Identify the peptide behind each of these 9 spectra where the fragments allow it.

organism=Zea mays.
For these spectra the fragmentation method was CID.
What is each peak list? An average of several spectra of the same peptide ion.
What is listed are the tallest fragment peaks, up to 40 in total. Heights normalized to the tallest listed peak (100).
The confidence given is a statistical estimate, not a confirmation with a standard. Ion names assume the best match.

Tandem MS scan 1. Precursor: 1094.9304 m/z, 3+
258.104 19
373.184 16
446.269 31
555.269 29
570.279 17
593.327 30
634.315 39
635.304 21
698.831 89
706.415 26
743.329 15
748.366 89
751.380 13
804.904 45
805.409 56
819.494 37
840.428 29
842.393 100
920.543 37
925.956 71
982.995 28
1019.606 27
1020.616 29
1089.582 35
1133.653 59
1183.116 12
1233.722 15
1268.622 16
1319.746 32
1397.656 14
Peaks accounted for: 446.269 y4 | 593.327 y5 | 706.415 y6 | 819.494 y7 | 920.543 y8 | 1019.606 y9 | 1133.653 y10 | 1319.746 y12 | 743.329 b7 | 842.393 b8 | 555.269 PSIQE internal | 1020.616 y9 M+1
Likeliest peptide: IPATAEC[+57.0215]VPSIQEVIANGISVNVTLIFSIAR (confidence 85%)
Formula: C146H244N38O45S | Calculated mass: 3281.7693 Da | Stretches of unproven order: I1-C7, P9-I19, S20-V21, S28-R31

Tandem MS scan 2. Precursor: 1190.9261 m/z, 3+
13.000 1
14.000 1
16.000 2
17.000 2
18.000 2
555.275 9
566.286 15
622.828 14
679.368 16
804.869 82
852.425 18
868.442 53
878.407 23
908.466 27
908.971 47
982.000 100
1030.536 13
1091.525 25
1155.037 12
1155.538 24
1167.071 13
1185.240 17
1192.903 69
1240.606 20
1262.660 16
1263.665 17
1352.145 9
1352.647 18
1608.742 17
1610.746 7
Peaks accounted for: 566.286 y4 | 679.368 y5 | 1091.525 y9 | 1608.742 y14 | 804.869 y14 2+ | 878.407 y15 2+ | 1155.037 y20 2+ | 1352.145 y24 2+ | 868.442 b8 | 1262.660 b12 | 908.466 b17 2+ | 982.000 b18 2+ | 1167.071 b22 2+ | 1240.606 b23 2+ | 622.828 b12-H2O 2+ | 1185.240 prec-NH3 3+ | 908.971 b17 2+ M+1 | 1155.538 y20 2+ M+1 | 1263.665 b12 M+1 | 1352.647 y24 2+ M+1
Likeliest peptide: KGPLQQTDPPSIPVDELFPSGEFPEGEIQQYK (confidence 90%)
Formula: C162H244N38O53 | Calculated mass: 3569.7566 Da | Stretches of unproven order: K1-D8, P9-I12, P13-L17, P19-E22, P24-E27, Q29-K32

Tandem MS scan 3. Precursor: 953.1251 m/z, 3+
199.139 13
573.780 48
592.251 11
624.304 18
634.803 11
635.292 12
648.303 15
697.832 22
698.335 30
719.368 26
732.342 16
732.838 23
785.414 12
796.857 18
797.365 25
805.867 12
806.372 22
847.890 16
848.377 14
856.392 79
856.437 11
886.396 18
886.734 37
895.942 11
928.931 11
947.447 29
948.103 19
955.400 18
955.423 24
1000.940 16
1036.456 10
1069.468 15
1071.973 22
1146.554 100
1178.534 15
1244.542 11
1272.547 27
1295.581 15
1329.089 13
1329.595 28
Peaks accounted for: 719.368 y6 | 1146.554 y10 | 573.780 y10 2+ | 624.304 y11 2+ | 732.342 y13 2+ | 955.400 b8 | 1295.581 b12 | 648.303 b12 2+ | 697.832 b13 2+ | 805.867 b15 2+ | 856.392 b16 2+ | 732.838 b14-NH3 2+ | 796.857 b15-H2O 2+ | 797.365 b15-NH3 2+ | 847.890 b16-NH3 2+ | 947.447 prec-NH3 3+ | 698.335 b13 2+ M+1 | 806.372 b15 2+ M+1
Likeliest peptide: LC[+57.0215]SDQHDVIGGLVSETPGC[+57.0215]ISSIAWR (confidence 60%)

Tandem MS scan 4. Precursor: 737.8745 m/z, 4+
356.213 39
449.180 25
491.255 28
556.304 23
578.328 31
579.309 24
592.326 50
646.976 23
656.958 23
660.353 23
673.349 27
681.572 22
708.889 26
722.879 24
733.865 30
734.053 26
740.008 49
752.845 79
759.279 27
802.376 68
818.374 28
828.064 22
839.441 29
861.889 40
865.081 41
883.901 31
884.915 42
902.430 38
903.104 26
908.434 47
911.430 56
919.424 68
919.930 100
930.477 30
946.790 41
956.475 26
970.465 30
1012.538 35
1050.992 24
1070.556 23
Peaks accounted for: 839.441 y7 | 752.845 y12 2+ | 802.376 y13 2+ | 883.901 y14 2+ | 919.424 y15 2+ | 865.081 y21 3+ | 356.213 b3 | 1012.538 b8 | 556.304 b9 2+ | 673.349 b11 2+ | 722.879 b12 2+ | 919.930 y15 2+ M+1
Likeliest peptide: IIELHDKYVAYVTEC[+57.0215]FQGHTLFHK (confidence 90%)
Formula: C137H202N34O37S | Calculated mass: 2947.4691 Da | Stretches of unproven order: I1-E3, L4-Y8, T13-Q17, G18-K24

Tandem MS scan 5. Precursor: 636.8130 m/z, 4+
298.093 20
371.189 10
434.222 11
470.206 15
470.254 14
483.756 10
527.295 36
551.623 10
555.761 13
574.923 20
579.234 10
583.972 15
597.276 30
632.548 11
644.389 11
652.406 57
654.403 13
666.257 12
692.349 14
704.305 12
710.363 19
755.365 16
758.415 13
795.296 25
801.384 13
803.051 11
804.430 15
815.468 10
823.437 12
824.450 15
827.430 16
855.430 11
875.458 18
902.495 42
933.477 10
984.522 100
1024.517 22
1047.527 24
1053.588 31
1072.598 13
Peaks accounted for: 434.222 y4 | 597.276 y5 | 710.363 y6 | 823.437 y7 | 1024.517 y9 | 551.623 y15 3+ | 875.458 y16 2+ | 583.972 y16 3+ | 803.051 y22 3+ | 298.093 b2 | 666.257 b6 | 795.296 b7 | 579.234 b11 2+ | 704.305 b13 2+ | 692.349 y6-H2O | 632.548 prec-NH3 4+
Likeliest peptide: HC[+57.0215]PEAAEPHGALHLSNLLYEASK (confidence 99%)
Formula: C111H170N32O35S | Calculated mass: 2543.2227 Da | Stretches of unproven order: P3-A6, H9-A11, L12-H13, S15-N16, E20-K23

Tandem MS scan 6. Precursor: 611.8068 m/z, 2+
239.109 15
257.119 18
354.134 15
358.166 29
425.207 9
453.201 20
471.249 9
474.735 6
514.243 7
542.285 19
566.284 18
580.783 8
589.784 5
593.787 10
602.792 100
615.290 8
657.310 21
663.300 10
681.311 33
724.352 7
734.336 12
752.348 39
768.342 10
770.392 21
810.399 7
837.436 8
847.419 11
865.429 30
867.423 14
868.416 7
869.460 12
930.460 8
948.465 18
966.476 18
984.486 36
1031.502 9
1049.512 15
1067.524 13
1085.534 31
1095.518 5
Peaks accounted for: 257.119 y2 | 358.166 y3 | 471.249 y4 | 542.285 y5 | 657.310 y6 | 770.392 y7 | 869.460 y8 | 984.486 y9 | 1085.534 y10 | 239.109 b2 | 354.134 b3 | 453.201 b4 | 566.284 b5 | 681.311 b6 | 752.348 b7 | 865.429 b8 | 966.476 b9 | 1067.524 b10 | 663.300 b6-H2O | 734.336 b7-H2O | 847.419 b8-H2O | 948.465 b9-H2O | 474.735 b9-H2O 2+ | 1049.512 b10-H2O | 425.207 a4 | 724.352 a7 | 837.436 a8 | 602.792 prec-H2O 2+
Likeliest peptide: HTDVIDAITTH (confidence 99%)
Formula: C52H83N15O19 | Calculated mass: 1221.5990 Da | Source protein: Phosphoenolpyruvate carboxylase 1 (PEP1, P04711) | Stretches of unproven order: none

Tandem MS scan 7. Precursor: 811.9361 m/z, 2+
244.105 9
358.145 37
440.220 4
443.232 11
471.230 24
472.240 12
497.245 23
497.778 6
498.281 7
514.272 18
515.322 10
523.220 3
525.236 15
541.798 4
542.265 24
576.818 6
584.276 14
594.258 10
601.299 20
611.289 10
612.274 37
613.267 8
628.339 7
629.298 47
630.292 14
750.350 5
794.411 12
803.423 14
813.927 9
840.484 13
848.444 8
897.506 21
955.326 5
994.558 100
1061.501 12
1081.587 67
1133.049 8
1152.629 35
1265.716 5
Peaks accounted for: 515.322 y4 | 840.484 y7 | 897.506 y8 | 994.558 y9 | 497.778 y9 2+ | 1081.587 y10 | 1152.629 y11 | 576.818 y11 2+ | 1265.716 y12 | 244.105 b2 | 358.145 b3 | 471.230 b4 | 542.265 b5 | 629.298 b6 | 525.236 b5-NH3 | 611.289 b6-H2O | 612.274 b6-NH3 | 443.232 a4 | 514.272 a5 | 601.299 a6 | 803.423 prec-NH3 2+ | 472.240 b4 M+1 | 498.281 y9 2+ M+1 | 613.267 b6-NH3 M+1 | 630.292 b6 M+1
Likeliest peptide: GWNLASPGPLDNILR (confidence 99%)
Formula: C73H115N21O21 | Calculated mass: 1621.8576 Da | Stretches of unproven order: G1-W2, P9-D11, N12-R15

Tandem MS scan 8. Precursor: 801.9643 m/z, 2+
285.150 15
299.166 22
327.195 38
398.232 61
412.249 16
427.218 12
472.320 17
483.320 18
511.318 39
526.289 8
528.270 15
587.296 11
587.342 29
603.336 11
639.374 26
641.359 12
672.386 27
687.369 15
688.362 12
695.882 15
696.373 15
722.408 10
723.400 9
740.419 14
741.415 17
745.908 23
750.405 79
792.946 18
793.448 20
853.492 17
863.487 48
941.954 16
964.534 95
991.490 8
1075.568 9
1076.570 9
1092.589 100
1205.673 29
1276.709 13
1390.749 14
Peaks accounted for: 472.320 y4 | 587.342 y5 | 750.405 y6 | 863.487 y7 | 964.534 y8 | 1092.589 y9 | 1205.673 y10 | 603.336 y10 2+ | 1276.709 y11 | 1390.749 y12 | 695.882 y12 2+ | 327.195 b3 | 398.232 b4 | 511.318 b5 | 639.374 b6 | 740.419 b7 | 1075.568 y9-NH3 | 687.369 y12-NH3 2+ | 722.408 b7-H2O | 723.400 b7-NH3 | 483.320 a5 | 792.946 prec-H2O 2+ | 793.448 prec-NH3 2+ | 285.150 VNA internal | 299.166 NAL internal | 427.218 NALQ internal | 696.373 y12 2+ M+1 | 1076.570 y9-NH3 M+1
Likeliest peptide: IVNALQTLYDVVVR (confidence 99%)
Formula: C73H123N19O21 | Calculated mass: 1601.9141 Da | Stretches of unproven order: I1-V2, V11-R14

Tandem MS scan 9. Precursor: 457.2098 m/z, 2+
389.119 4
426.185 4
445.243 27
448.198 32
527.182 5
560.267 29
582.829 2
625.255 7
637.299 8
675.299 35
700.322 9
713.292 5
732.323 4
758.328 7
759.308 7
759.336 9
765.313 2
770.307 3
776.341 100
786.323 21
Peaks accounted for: 445.243 y4 | 560.267 y5 | 675.299 y6 | 776.341 y7 | 625.255 b6 | 758.328 y7-H2O | 759.336 y7-NH3 | 448.198 prec-H2O 2+ | 389.119 TDDG internal
Likeliest peptide: HTDDGVNR (confidence 99%)
Formula: C35H56N14O15 | Calculated mass: 912.4050 Da | Stretches of unproven order: G5-V6, N7-R8